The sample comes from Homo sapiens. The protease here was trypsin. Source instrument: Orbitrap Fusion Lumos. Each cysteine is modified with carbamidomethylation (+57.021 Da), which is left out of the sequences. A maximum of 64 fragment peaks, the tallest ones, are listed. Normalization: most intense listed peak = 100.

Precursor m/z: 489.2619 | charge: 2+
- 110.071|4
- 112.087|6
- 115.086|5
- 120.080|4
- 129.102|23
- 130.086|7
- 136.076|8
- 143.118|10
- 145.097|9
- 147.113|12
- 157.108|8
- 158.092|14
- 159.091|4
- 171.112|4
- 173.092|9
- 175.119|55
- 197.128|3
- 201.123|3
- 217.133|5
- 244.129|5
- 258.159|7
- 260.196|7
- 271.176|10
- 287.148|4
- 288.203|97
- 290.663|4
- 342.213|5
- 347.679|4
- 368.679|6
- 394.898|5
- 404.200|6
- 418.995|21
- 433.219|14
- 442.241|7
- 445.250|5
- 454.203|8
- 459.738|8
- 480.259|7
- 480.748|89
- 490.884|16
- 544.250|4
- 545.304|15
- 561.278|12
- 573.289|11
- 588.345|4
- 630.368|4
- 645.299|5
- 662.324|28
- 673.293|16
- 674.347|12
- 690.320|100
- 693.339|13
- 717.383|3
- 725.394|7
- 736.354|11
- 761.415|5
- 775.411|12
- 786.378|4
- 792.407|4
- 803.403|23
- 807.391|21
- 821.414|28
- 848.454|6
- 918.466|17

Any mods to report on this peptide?
Nope.

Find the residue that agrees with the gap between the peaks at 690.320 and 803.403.
It works out to 113.083, which fits leucine or isoleucine (L/I) (residue mass 113.084).

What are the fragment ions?
immonium R-NH3 = 112.087, immonium F = 120.080, y1-H2O+ = 157.108, y1-NH3+ = 158.092, y1+ = 175.119, y2-NH3+ = 271.176, b2-NH3+ = 287.148, y2+ = 288.203, b3+ = 433.219, precursor-H2O++ = 480.259, precursor-NH3++ = 480.748, b4-NH3+ = 544.250, y4+ = 545.304, b4+ = 561.278, a5+ = 662.324, b5-NH3+ = 673.293, y5+ = 674.347, b5+ = 690.320, a6+ = 775.411, b6-NH3+ = 786.378, b6+ = 803.403, y6+ = 821.414

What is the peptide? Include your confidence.
#1 RFEQELR - 99%